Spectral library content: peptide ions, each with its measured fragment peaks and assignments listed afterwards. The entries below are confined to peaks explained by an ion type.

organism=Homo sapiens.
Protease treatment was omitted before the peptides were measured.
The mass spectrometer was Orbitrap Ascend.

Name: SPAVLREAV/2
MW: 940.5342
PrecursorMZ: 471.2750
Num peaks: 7
157.10 45 a_2
185.09 23 b_2
256.13 24 b_3
587.35 74 y_5
686.42 65 y_6
757.46 100 y_7
854.51 68 y_8
Match probability: 98%

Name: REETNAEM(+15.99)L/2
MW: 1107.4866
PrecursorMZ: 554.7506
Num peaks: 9
215.14 15 y_2-CH4SO
279.14 18 y_2
522.75 33 precursor-CH4SO++
630.29 15 b_5
673.33 14 a_6
701.32 46 b_6
802.37 11 a_7
830.37 100 b_7
977.40 14 b_8
Match probability: 99%

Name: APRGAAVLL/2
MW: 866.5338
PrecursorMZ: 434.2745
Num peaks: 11
132.10 9 y_1
245.19 13 y_2
325.20 2 b_3
453.26 2 b_5
496.30 4 a_6
524.29 19 b_6
552.33 4 int. PRGAAV
595.37 45 a_7
623.36 100 b_7
708.45 23 a_8
736.45 37 b_8
Match probability: 99%

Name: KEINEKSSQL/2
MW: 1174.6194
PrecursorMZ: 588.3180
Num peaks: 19
240.13 6 b_2-H2O
242.15 2 y_2-H2O
243.13 2 y_2-NH3
258.14 1 b_2
371.23 2 b_3
522.77 2 b_9++
562.32 3 y_5
579.31 1 precursor-H2O++
614.31 3 b_5
691.36 2 y_6
742.41 3 b_6
788.38 2 y_7-NH3
805.41 5 y_7
899.44 2 b_8-NH3
918.49 8 y_8
1027.51 7 b_9-NH3
1029.51 2 y_9-H2O
1047.53 4 y_9
1175.62 100 precursor
Match probability: 99%